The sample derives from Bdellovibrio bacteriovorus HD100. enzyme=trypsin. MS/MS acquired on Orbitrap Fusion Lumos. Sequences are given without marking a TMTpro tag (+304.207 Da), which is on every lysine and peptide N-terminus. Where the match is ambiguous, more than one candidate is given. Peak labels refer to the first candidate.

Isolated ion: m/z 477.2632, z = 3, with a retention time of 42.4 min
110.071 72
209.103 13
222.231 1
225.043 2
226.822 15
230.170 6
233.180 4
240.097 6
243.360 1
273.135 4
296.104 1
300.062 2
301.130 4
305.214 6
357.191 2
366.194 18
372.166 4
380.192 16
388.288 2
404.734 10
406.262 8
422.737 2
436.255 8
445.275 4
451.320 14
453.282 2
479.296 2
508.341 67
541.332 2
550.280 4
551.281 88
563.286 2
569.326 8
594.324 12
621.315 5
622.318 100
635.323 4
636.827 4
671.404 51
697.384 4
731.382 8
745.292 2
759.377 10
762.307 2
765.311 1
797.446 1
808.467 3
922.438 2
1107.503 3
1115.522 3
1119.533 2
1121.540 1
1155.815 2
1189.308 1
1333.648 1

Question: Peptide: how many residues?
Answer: It has 7 residues.

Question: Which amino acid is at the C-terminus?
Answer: Lysine, i.e. K.

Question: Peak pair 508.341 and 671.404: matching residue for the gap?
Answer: The gap amounts to 163.063; the matching residue is tyrosine (Y) at residue mass 163.063.

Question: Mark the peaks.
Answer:
  110.071 imm H
  209.103 int AH
  273.135 int HY-CO
  301.130 int HY
  305.214 cleaved tag
  372.166 int AHY
  380.192 b4++
  404.734 y4++
  436.255 b1
  451.320 y1
  508.341 y2
  551.281 b2
  594.324 a3
  622.318 b3
  671.404 y3
  731.382 a4
  759.377 b4
  808.467 y4
  922.438 b5

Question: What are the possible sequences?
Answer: MDAHYGK
Match confidence: 99%

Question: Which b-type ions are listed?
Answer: b1, b2, b3, b4 and b5.